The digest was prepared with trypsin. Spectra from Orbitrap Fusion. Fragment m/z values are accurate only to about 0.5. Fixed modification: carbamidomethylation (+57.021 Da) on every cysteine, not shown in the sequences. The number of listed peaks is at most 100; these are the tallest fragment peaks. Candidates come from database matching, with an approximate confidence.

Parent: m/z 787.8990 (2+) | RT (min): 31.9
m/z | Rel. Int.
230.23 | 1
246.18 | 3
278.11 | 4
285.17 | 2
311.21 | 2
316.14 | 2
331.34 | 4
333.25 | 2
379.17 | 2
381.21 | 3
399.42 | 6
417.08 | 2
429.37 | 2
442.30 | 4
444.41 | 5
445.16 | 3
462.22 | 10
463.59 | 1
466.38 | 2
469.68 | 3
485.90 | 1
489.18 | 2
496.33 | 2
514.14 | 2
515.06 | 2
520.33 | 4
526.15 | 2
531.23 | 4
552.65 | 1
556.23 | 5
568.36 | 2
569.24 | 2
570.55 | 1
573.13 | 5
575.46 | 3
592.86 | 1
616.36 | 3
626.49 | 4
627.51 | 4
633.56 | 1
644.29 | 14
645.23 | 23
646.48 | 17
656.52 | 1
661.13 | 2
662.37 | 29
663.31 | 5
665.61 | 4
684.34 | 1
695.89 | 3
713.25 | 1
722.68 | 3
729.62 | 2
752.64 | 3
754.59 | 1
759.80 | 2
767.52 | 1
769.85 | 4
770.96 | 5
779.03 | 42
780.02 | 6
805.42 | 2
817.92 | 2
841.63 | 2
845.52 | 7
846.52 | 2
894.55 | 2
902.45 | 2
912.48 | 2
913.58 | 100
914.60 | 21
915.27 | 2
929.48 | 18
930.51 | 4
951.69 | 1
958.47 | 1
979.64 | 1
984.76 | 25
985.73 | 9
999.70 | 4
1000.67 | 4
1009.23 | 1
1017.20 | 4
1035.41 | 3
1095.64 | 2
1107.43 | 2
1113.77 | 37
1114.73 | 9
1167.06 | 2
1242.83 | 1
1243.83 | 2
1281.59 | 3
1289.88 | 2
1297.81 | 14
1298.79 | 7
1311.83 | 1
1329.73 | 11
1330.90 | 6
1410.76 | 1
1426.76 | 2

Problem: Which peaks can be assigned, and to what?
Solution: 278.11 y2+ +MK | 575.46 y5+ +LAI | 646.48 y6+ +A | 913.58 y9+ +PGI | 984.76 y10+ +A | 1113.77 y11+ +E | 1329.73 y13+ +SE | 665.61 y13++ | 722.68 y14++ +N | 246.18 b2+ +MN | 333.25 b3+ +S | 662.37 b6+ +EEA | 929.48 b9+ +PGI | 1000.67 b10+ +A | 1297.81 b13+ +LAI | 573.13 b5-H2O+ | 644.29 b6-H2O+ | 645.23 b6-NH3+ | 462.22 b4+ or y4+ | 779.03 p-H2O++ | 663.31 b6+ isotope | 914.60 y9+ isotope | 930.51 b9+ isotope | 985.73 y10+ isotope | 1114.73 y11+ isotope | 1298.79 b13+ isotope | 1330.90 y13+ isotope

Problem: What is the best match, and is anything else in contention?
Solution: MNSEEAPGIALAIMK
Match confidence: firm, 99%
Alternative assignments: nothing close

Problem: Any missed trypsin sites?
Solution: No site was missed.

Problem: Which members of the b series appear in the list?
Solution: b2, b3, b6, b9, b10 and b13.